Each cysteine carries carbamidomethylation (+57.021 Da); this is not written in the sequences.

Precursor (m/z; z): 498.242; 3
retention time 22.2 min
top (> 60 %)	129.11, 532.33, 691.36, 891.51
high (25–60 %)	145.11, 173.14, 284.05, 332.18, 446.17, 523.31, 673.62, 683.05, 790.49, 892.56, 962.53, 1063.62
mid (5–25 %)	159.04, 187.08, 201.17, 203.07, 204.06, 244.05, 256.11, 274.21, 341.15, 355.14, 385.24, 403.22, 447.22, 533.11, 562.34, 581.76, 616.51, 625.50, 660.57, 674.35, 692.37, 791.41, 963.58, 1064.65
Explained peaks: b2 at 129.11, y6 at 691.36, y10 2+ at 532.33, y8 at 891.51, y7 at 790.49, y13 2+ at 683.05, y8 2+ at 446.17, y10-H2O 2+ or b11 2+ at 523.31, y10 at 1063.62, y3 at 332.18, y9 at 962.53, y8 M+1 at 892.56, y5 at 562.34, y12 2+ at 625.50, b3 at 244.05, y2-NH3 at 187.08, y10 M+1 at 1064.65, y6 M+1 at 692.37, y7 M+1 at 791.41, y9 M+1 at 963.58, y12-H2O 2+ at 616.51
ID: GADSVTATVEDDKGK (prob. 0.99)
Molecular formula: C60H101N17O27
Intensity explained: 65%
Backbone bonds with an ion: 9 of 14
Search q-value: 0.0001
Stretches of unproven order: G1-A2, S4-V5, K13-K15

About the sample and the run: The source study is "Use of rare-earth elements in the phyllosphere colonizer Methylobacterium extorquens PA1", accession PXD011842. Organism of origin: Methylorubrum extorquens PA1. The sample: strain: PA1; material: bacterial cells; setting: in planta (Arabidopsis thaliana phyllosphere). The protease here was trypsin. The peptide ions were fragmented by HCD; the mass spectrometer was Orbitrap Fusion. Low-resolution MS/MS; allow 0.5 m/z on fragment masses.